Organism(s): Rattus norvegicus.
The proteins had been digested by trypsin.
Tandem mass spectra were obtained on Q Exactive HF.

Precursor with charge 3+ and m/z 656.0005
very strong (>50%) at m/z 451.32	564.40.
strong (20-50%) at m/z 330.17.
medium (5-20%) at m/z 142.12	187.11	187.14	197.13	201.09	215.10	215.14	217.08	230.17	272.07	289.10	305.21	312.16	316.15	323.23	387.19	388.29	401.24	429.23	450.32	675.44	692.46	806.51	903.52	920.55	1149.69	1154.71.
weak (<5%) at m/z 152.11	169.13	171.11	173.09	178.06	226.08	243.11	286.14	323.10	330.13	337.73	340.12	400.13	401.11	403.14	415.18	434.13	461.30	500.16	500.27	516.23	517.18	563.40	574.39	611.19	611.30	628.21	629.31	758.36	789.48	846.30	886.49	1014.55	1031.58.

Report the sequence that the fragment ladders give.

The precursor's neutral mass is 1964.980 Da, given m/z 656.0005 and charge 3+.

y series | from C-terminus | start H2O + H+ (19.018):
y1 451.32: +432.30 = K(+304.21)
y2 564.40: +113.08 = L/I
y3 692.46: +128.06 = Q
y4 806.51: +114.05 = N
y5 920.55: +114.04 = N
From the end of the y ladder to the whole peptide (MH+): 1045.44 = an open gap

Beginning at a proton (1.007), read the b ions from the N-terminus:
b2 215.14: +214.13 = a gap, perhaps L/I + T
b3 330.17: +115.03 = D
b4 429.23: +99.06 = V
b5 500.27: +71.04 = A
b6 629.31: +129.04 = E
b7 758.36: +129.05 = E

Joining the ladders at b 758.36 and y 920.55: 288.08 = a gap, perhaps C(+57.02) + Q

These singly charged ions give only part of the sequence: <214.13>DVAEE<288.08>NNQLK(tmtpro). L stands for leucine or isoleucine, which have the same mass.

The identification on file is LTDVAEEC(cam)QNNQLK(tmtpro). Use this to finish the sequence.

214.13: LT, 214.132 by calculation
288.08: C(cam)Q, 288.089 by calculation
Calculated mass 1964.980 Da; observed 1964.980 Da.

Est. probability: 99%
Annotation: y1 = 451.32 | y2 = 564.40 | b3 = 330.17 | b3-H2O = 312.16 | a2 = 187.14 | y3-NH3 = 675.44 | y3 = 692.46 | b2 = 215.14 | int(DV-CO) = 187.11 | a4 = 401.24 | b2-H2O = 197.13 | y4 = 806.51 | int(C(cam)Q) = 289.10 | whole tag = 305.21 | y5-NH3 = 903.52 | int(AE) = 201.09 | int(TDV) = 316.15 | y5 = 920.55 | b4 = 429.23 | int(TDVA) = 387.19 | int(TD) = 217.08 | int(DV) = 215.10 | b5 = 500.27 | y4-NH3 = 789.48 | int(AEE) = 330.13 | int(QN) = 243.11 | b6 = 629.31 | int(DVA) = 286.14 | b7 = 758.36 | int(C(cam)QNN) = 517.18 | y6-NH3 = 1031.58 | b6-H2O = 611.30 | int(C(cam)QN) = 403.14 | int(DVAE) = 415.18 | int(AE-CO) = 173.09 | int(VA) = 171.11